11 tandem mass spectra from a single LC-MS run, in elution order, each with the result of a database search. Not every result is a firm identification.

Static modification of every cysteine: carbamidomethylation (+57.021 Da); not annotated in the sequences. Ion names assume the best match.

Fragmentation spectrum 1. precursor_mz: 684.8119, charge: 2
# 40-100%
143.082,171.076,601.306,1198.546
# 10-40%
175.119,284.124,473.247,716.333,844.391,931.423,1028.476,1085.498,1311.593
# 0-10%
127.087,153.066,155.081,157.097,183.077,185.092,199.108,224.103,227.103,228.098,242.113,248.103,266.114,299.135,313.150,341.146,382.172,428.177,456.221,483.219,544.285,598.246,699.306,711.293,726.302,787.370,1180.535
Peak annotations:
175.119  y1+
716.333  y7+
787.370  y8+
844.391  y9+
1311.593  y14+
699.306  y7-NH3+
Top candidate: GEAGPP[+15.9949]GAPGQDGSR 0.25 or GEAGP[+15.9949]PGAPGQDGSR 0.10
Positional isomers that this scan does not fully resolve.

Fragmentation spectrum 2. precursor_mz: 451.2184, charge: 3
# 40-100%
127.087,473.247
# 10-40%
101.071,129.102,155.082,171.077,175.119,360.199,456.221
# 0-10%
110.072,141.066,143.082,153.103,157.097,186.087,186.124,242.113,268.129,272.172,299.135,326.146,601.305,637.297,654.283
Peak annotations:
175.119  y1+
360.199  y3+
473.247  y4+
601.305  y6+
155.082  b2+
268.129  b3+
637.297  b8+
456.221  y4-NH3+
127.087  a2+
143.082  internal P[+15.9949]G-CO
171.077  internal P[+15.9949]G
186.087  internal AN
242.113  internal GPS
299.135  internal P[+15.9949]GQ
101.071  Imm-Q
Top candidate: GPP[+15.9949]GPSGANGAP[+15.9949]GQR 0.35

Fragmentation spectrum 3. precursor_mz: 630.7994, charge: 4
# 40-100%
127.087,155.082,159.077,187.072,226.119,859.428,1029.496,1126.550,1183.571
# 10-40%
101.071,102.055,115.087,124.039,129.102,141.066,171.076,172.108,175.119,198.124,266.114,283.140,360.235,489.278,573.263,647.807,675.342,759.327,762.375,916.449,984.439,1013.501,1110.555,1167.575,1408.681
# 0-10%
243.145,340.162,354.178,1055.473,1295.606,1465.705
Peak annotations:
175.119  y1+
360.235  y3+
489.278  y4+
675.342  y6+
762.375  y7+
859.428  y8+
916.449  y9+
1029.496  y10+
1126.550  y11+
1183.571  y12+
1408.681  y14+
1465.705  y15+
187.072  b2+
573.263  b6+
759.327  b8+
984.439  b11+
1055.473  b12+
172.108  y3-NH3++
647.807  y13-NH3++
159.077  a2+
127.087  internal PG-CO
155.082  internal PG
171.076  internal P[+15.9949]G
198.124  internal PQ-CO
226.119  internal PQ
243.145  internal NK
283.140  internal GPQ
340.162  internal GPQG
354.178  internal AGPQ
101.071  Imm-Q
102.055  Imm-E
Top candidate: GESGNKGEPGAAGPQGPP[+15.9949]GPSGEEGKR 0.65 or GESGNKGEPGAAGP[+15.9949]QGPPGPSGEEGKR 0.05
Positional isomers that this scan does not fully resolve.

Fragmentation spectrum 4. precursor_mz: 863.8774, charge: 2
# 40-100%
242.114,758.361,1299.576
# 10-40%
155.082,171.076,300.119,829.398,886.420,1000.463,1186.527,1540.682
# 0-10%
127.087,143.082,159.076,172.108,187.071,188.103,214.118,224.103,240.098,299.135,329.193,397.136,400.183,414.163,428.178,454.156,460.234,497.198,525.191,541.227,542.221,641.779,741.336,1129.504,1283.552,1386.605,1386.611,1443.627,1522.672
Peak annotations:
329.193  y3+
460.234  y4+
758.361  y7+
829.398  y8+
886.420  y9+
1000.463  y10+
1129.504  y11+
1186.527  y12+
1299.576  y13+
1386.605  y14+
1443.627  y15+
1540.682  y16+
187.071  b2+
428.178  b5+
541.227  b6+
741.336  y7-NH3+
641.779  y13-NH3++
1522.672  y16-H2O+
159.076  a2+
400.183  a5+
127.087  internal PG-CO
143.082  internal P[+15.9949]G-CO
155.082  internal PG
171.076  internal P[+15.9949]G
224.103  internal PGS-H2O
242.114  internal PGS
299.135  internal P[+15.9949]GQ
300.119  internal P[+15.9949]GE
414.163  internal P[+15.9949]GEN
542.221  internal P[+15.9949]GENGA
Top candidate: GEPGSP[+15.9949]GENGAP[+15.9949]GQMGPR 0.75

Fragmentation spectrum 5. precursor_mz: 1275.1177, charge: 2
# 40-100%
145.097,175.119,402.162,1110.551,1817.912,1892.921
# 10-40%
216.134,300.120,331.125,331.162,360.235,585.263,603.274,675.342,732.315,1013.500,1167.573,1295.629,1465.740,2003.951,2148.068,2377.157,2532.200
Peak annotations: none
Top candidate: none found

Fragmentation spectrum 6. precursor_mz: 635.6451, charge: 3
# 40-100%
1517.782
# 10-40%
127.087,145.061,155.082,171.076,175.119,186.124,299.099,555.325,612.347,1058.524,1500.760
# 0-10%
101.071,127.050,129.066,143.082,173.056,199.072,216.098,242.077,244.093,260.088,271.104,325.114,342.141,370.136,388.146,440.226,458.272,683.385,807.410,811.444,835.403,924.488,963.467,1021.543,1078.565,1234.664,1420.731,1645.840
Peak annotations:
175.119  y1+
458.272  y4+
555.325  y5+
612.347  y6+
683.385  y7+
811.444  y9+
924.488  y10+
1021.543  y11+
1078.565  y12+
1234.664  y13+
1420.731  y15+
1517.782  y16+
1645.840  y18+
173.056  b2+
260.088  b3+
388.146  b5+
1500.760  y16-NH3+
242.077  b3-H2O+
299.099  b4-H2O+
370.136  b5-H2O+
145.061  a2+
101.071  internal GA-CO
127.087  internal PG-CO
129.066  internal GA
143.082  internal AA
155.082  internal PG
171.076  internal P[+15.9949]G
216.098  internal SGA
440.226  internal PGER
Top candidate: GDSGAPGERGPP[+15.9949]GAAGPP[+15.9949]GLR 0.75

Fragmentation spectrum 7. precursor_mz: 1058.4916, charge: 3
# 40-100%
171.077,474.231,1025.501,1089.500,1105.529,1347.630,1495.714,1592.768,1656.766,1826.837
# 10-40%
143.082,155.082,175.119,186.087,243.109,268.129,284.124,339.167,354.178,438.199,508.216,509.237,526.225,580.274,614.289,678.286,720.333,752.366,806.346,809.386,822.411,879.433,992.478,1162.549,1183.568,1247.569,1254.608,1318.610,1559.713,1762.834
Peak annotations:
175.119  y1+
474.231  y4+
678.286  y6+
806.346  y7+
1089.500  y10+
1247.569  y12+
1318.610  y13+
1559.713  y16+
1656.766  y17+
1826.837  y19+
186.087  b3+
243.109  b4+
526.225  b7+
1347.630  b17+
614.289  y6-CH4SO+
1025.501  y10-CH4SO+
1183.568  y12-CH4SO+
1254.608  y13-CH4SO+
1495.714  y16-CH4SO+
1592.768  y17-CH4SO+
1762.834  y19-CH4SO+
508.216  b7-H2O+
143.082  internal AA
155.082  internal GP
171.077  internal GP[+15.9949]
268.129  internal P[+15.9949]GP
284.124  internal GP[+15.9949]P[+15.9949]
339.167  internal AP[+15.9949]GP
438.199  internal P[+15.9949]GPP[+15.9949]G
509.237  internal P[+15.9949]GPP[+15.9949]GA
Top candidate: GGAGP[+15.9949]P[+15.9949]GPEGGKGPAGAP[+15.9949]GPP[+15.9949]GAAGTP[+15.9949]GLQGM[+15.9949]P[+15.9949]GER 0.30

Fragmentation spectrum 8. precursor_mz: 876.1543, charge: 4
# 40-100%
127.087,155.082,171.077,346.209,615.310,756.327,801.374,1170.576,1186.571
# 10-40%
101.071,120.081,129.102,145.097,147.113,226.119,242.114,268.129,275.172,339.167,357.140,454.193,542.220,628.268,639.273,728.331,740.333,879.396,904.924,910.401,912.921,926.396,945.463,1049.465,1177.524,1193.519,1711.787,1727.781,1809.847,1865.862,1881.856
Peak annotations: none
Top candidate: unassigned

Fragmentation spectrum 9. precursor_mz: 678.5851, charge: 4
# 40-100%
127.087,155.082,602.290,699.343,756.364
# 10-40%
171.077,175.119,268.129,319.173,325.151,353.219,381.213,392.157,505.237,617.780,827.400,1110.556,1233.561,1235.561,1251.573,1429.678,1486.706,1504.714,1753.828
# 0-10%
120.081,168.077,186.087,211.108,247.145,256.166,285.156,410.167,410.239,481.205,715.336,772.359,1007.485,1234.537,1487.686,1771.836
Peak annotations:
175.119  y1+
319.173  y3+
505.237  y5+
602.290  y6+
699.343  y7+
756.364  y8+
827.400  y9+
1110.556  y12+
186.087  b2+
1251.573  b14+
1504.714  b17+
1771.836  b20+
168.077  b2-H2O+
410.167  b5-NH3+
481.205  b6-NH3+
1233.561  b14-H2O+
1234.537  b14-NH3+
617.780  b14-NH3++
1429.678  b16-H2O+
1486.706  b17-H2O+
1487.686  b17-NH3+
1753.828  b20-H2O+
127.087  internal GP-CO
155.082  internal GP
171.077  internal P[+15.9949]G
211.108  internal PP[+15.9949]
268.129  internal GPP[+15.9949]
325.151  internal GPP[+15.9949]G
381.213  internal PP[+15.9949]GL
Top candidate: QGPSGASGERGPP[+15.9949]GPVGPP[+15.9949]GLAGPPGESGR 0.35

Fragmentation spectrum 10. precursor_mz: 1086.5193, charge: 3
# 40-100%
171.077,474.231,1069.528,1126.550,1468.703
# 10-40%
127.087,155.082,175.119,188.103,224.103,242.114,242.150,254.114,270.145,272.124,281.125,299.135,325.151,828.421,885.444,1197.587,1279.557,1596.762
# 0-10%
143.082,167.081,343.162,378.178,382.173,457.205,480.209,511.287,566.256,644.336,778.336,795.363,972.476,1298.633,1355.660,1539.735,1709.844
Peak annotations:
175.119  y1+
474.231  y4+
644.336  y6+
828.421  y8+
885.444  y9+
972.476  y10+
1069.528  y11+
1126.550  y12+
1197.587  y13+
1298.633  y14+
1355.660  y15+
1468.703  y16+
1539.735  y17+
1596.762  y18+
1709.844  y19+
155.082  b2+
242.114  b3+
299.135  b4+
566.256  b7+
1279.557  b14+
457.205  y4-NH3+
224.103  b3-H2O+
281.125  b4-H2O+
378.178  b5-H2O+
127.087  a2+
143.082  internal P[+15.9949]G-CO
171.077  internal P[+15.9949]G
242.150  internal LGA
254.114  internal P[+15.9949]GT-H2O
270.145  internal P[+15.9949]GV
272.124  internal P[+15.9949]GT
325.151  internal GPP[+15.9949]G
343.162  internal AP[+15.9949]GT
511.287  internal P[+15.9949]GVLGA
Top candidate: GPSGPP[+15.9949]GP[+15.9949]DGNKGEP[+15.9949]GVLGAP[+15.9949]GTAGPSGPSGLP[+15.9949]GER 0.60

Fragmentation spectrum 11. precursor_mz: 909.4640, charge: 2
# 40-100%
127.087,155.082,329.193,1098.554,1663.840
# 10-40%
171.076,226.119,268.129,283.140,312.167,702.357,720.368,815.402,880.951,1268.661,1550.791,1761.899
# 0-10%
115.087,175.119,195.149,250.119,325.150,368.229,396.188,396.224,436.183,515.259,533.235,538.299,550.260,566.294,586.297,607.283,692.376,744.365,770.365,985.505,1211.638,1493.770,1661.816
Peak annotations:
175.119  y1+
329.193  y3+
515.259  y5+
586.297  y6+
744.365  y8+
815.402  y9+
985.505  y11+
1098.554  y12+
1211.638  y13+
1268.661  y14+
1493.770  y16+
1550.791  y17+
1663.840  y18+
880.951  y19++
155.082  b2+
268.129  b3+
325.150  b4+
550.260  b6+
607.283  b7+
720.368  b8+
312.167  y3-NH3+
250.119  b3-H2O+
533.235  b6-NH3+
702.357  b8-H2O+
127.087  a2+
692.376  a8+
171.076  internal P[+15.9949]G
226.119  internal PQ
283.140  internal GPQ
396.188  internal P[+15.9949]GPQ
396.224  internal PQGL
566.294  internal P[+15.9949]GPQGL
Top candidate: GPP[+15.9949]GPQGLP[+15.9949]GLAGTAGEPGR 0.75

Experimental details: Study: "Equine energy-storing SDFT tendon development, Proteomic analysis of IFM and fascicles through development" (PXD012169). Taxonomy: Equus caballus. Conditions of this sample: material: superficial digital flexor tendon fascicles; time: 1-2 years. Enzyme used for proteolysis: trypsin. The spectra were recorded on Q Exactive.